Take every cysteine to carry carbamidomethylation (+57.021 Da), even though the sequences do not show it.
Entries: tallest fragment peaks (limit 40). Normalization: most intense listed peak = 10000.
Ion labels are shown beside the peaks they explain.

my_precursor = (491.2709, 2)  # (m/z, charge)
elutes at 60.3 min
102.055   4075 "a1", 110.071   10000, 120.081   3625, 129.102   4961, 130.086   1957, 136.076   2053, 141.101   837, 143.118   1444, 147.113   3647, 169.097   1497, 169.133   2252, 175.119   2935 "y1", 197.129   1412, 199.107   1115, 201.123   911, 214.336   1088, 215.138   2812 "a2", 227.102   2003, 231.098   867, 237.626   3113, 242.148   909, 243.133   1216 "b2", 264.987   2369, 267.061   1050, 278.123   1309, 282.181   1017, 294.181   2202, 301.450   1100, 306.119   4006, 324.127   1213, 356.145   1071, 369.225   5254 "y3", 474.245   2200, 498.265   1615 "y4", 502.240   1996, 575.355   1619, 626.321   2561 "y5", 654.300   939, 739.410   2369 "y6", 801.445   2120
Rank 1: ELLQEPPR [firm]
Chemical formula: C43H72N12O14 | Monoisotopic mass: 980.5291 Da | Bond coverage: 5 of 7 | From protein: Nuclear mitotic apparatus protein 1 (NUMA1, A0A0B8RSH5) | Protein positions: 922-929 | Protein's organism: Sus scrofa | Order taken from the database: E1-L2

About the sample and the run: The sample under study is from Sus scrofa domesticus. Digested with trypsin. The peptide ions were fragmented by HCD; the mass spectrometer was Q Exactive HF.